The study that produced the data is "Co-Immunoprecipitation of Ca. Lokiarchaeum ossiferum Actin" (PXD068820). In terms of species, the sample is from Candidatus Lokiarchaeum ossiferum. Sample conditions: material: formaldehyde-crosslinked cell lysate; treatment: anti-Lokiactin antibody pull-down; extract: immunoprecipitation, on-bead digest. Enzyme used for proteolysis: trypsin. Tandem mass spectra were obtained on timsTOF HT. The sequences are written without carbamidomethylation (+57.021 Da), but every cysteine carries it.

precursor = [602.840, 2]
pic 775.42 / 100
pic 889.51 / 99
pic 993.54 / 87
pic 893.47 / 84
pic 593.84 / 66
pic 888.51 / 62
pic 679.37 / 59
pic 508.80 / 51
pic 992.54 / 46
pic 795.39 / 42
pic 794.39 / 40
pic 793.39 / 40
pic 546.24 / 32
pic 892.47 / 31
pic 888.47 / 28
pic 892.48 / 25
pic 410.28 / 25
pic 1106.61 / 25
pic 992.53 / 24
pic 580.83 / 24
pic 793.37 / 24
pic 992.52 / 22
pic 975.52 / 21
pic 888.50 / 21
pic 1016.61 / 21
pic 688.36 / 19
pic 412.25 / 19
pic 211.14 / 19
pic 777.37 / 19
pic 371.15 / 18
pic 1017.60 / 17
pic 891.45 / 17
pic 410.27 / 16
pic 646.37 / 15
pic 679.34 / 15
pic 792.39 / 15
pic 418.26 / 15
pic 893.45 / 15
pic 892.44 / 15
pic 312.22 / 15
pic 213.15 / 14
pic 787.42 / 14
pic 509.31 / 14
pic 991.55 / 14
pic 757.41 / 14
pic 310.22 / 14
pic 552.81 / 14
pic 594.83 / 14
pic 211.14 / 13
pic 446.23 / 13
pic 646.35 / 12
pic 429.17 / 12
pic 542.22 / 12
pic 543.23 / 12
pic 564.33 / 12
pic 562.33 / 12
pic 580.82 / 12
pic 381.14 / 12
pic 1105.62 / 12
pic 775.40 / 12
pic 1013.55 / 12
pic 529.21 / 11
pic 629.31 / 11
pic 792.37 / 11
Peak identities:
y4+ 418.26
y6+ 646.37
y7+ 775.42
y8+ 888.50
y9+ 1016.61
y9++ 508.80
b6+ 688.36
b7+ 787.42
b8+ 888.47
y7-H2O+ 757.41
b4-H2O+ 412.25
p-H2O++ 593.84
Suggested sequence: TSKLEEVTGLK
Certainty: 99%
Mods: none; Calculated monoisotopic mass: 1203.6711 Da; Bonds covered: 7 of 10; Protein: Uncharacterized protein (NEF87_004051, A0ABY6HWK5); Position in protein: 282-292; Taxon: Candidatus Lokiarchaeum